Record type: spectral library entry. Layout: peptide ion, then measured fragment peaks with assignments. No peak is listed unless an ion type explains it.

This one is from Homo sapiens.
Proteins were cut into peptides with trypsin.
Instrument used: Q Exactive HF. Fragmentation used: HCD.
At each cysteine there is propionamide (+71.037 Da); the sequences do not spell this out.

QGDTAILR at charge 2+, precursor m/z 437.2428
74.0605=16 = immonium T
84.0447=31 = immonium Q-NH3
86.0967=66 = immonium L/I
88.0395=15 = immonium D
101.0711=22 = a1
112.0869=10 = immonium R-NH3
158.0919=22 = a2
168.0760=18 = b2-H2O
169.0602=16 = b2-NH3
175.1184=90 = y1
271.1752=12 = y2-NH3
283.1027=10 = b3-H2O
284.0859=11 = b3-NH3
288.2020=49 = y2
385.1343=16 = b4-NH3
401.2852=50 = y3
428.2350=100 = p-H2O(2+)
472.3226=40 = y4
573.3705=14 = y5
Probability correct: 99%